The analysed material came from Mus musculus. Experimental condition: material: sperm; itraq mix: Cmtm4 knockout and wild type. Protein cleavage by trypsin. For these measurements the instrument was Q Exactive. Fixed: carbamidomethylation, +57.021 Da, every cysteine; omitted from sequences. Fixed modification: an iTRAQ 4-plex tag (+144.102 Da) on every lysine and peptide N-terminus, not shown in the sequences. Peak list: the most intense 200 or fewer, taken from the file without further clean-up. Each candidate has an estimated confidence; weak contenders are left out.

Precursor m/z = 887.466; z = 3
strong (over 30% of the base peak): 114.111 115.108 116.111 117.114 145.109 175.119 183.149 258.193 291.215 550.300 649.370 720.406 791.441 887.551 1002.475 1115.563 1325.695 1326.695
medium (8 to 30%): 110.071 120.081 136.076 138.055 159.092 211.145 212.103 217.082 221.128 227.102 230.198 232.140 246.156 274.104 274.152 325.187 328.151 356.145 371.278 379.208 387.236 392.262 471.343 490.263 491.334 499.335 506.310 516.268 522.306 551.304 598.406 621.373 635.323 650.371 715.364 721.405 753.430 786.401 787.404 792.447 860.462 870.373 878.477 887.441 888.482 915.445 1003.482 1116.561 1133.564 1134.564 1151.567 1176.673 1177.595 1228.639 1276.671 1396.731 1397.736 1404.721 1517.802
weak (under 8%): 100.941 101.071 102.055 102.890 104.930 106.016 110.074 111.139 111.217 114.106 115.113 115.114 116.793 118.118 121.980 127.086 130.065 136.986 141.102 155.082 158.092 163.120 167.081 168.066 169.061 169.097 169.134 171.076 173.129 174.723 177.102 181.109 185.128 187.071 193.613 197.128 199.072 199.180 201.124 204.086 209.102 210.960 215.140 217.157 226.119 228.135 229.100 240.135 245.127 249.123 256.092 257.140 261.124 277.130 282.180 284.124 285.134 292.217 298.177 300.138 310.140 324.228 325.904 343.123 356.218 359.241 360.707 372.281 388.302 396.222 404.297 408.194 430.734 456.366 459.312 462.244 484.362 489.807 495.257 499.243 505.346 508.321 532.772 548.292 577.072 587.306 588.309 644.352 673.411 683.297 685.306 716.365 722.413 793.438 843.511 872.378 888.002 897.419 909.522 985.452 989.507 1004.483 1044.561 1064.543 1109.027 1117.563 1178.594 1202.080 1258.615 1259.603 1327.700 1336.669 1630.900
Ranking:
  ELYVAASEGSIAPILSEAQAHFGR (confidence 99%)
Mods: only the fixed ones
Elemental formula: C116[13C]3H186N31[15N]O37
Theoretical neutral mass: 2659.3728 Da
Matched intensity: 64%
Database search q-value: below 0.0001
Source protein: FAD synthase (Flad1, Q8R123)
Protein positions: 188-211
Order not shown by the fragments: E8-G9
Fragment matches:
- 175.12: y1+
- 232.14: y2+
- 379.21: y3+
- 516.27: y4+
- 587.31: y5+
- 715.36: y6+
- 786.40: y7+
- 915.45: y8+
- 1002.48: y9+
- 1115.56: y10+
- 1228.64: y11+
- 1325.70: y12+
- 1396.73: y13+
- 274.15: b1+
- 387.24: b2+
- 550.30: b3+
- 649.37: b4+
- 720.41: b5+
- 791.44: b6+
- 878.48: b7+
- 1064.54: b9+
- 1151.57: b10+
- 158.09: y1-NH3+
- 499.24: y4-NH3+
- 985.45: y9-NH3+
- 860.46: b7-H2O+
- 989.51: b8-H2O+
- 1133.56: b10-H2O+
- 246.16: a1+
- 359.24: a2+
- 522.31: a3+
- 621.37: a4+
- 141.10: int. AP-CO
- 169.06: int. EG-H2O
- 169.10: int. AP
- 173.13: int. SI-CO
- 181.11: int. AH-CO
- 183.15: int. PI-CO
- 185.13: int. IA
- 187.07: int. EG
- 199.07: int. SE-H2O
- 201.12: int. SI
- 209.10: int. AH
- 211.15: int. PI
- 217.08: int. SE
- 256.09: int. SEG-H2O
- 257.14: int. HF-CO
- 274.10: int. SEG
- 282.18: int. IAP
- 285.13: int. HF
- 324.23: int. PIL
- 101.07: immonium Q
- 102.06: immonium E
- 110.07: immonium H
- 120.08: immonium F
- 136.08: immonium Y
- 145.11: whole tag
- 114.11: reporter ion
- 114.11: reporter ion
- 115.11: reporter ion
- 115.11: reporter ion
- 115.11: reporter ion
- 116.11: reporter ion
- 117.11: reporter ion
- 118.12: reporter ion 13C
- 551.30: b3+ 13C
- 650.37: b4+ 13C
- 716.37: y6+ 13C
- 721.41: b5+ 13C
- 722.41: b5+ 13C2
- 787.40: y7+ 13C
- 792.45: b6+ 13C
- 1003.48: y9+ 13C
- 1004.48: y9+ 13C2
- 1116.56: y10+ 13C
- 1117.56: y10+ 13C2
- 1134.56: b10-H2O+ 13C
- 1326.70: y12+ 13C
- 1327.70: y12+ 13C2
- 1397.74: y13+ 13C